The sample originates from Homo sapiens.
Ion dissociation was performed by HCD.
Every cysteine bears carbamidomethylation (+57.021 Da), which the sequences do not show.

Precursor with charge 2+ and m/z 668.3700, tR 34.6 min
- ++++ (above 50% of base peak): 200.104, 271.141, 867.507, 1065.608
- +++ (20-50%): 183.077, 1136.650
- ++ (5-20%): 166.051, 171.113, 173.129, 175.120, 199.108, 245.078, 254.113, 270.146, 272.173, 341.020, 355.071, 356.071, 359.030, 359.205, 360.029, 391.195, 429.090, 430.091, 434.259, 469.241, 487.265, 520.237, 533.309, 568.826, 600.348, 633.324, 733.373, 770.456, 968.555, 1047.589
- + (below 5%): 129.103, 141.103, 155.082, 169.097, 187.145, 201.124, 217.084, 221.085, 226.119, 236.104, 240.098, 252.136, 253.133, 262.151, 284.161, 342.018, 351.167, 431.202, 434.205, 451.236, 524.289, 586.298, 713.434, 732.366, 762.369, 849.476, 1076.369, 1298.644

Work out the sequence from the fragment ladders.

The 2+ precursor ion, m/z 668.3700, has neutral mass 1334.725 Da.

y ladder (C-terminus first), start = water + proton (19.018):
y1 175.120: +156.102 = R
y2 272.173: +97.053 = P
y3 359.205: +87.032 = S
y4 487.265: +128.060 = Q
y5 600.348: +113.083 = L/I
y6 713.434: +113.086 = L/I
y7 770.456: +57.022 = G
y8 867.507: +97.051 = P
y9 968.555: +101.048 = T
y10 1065.608: +97.053 = P
y11 1136.650: +71.042 = A
MH+ - last y ion: 199.08 = a gap that may be A + Q (this step gives no order)

b ladder from the N-terminus, baseline proton = 1.007:
b2 200.104: +199.097 = a gap that may be A + Q (this step gives no order)
b3 271.141: +71.037 = A
b5 469.241: +198.100 = a gap that may be P + T (this step gives no order)

These singly charged ions give only part of the sequence: (199.097 Da)APTPGLLQSPR. Mass does not tell L from I, so L stands for either.

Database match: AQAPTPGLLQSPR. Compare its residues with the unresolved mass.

The gap of 199.097 is AQ, calculated 199.096.
Its calculated mass is 1334.731 Da, and the precursor gives 1334.725.

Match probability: 0.90
Assigned peaks: y1 (175.120), y2 (272.173), y3 (359.205), y4 (487.265), y5 (600.348), y6 (713.434), y7 (770.456), y8 (867.507), y8²⁺ (434.259), y9 (968.555), y10 (1065.608), y10²⁺ (533.309), y11 (1136.650), y11²⁺ (568.826), b2 (200.104), b3 (271.141), b5 (469.241), y10-H2O (1047.589), b2-NH3 (183.077), b3-H2O (253.133), b3-NH3 (254.113), b4-NH3 (351.167), b5-H2O (451.236), internal-AP-CO (141.103), internal-PG (155.082), internal-AP (169.097), internal-GL (171.113), internal-PT (199.108), internal-APT-H2O (252.136), internal-APT (270.146)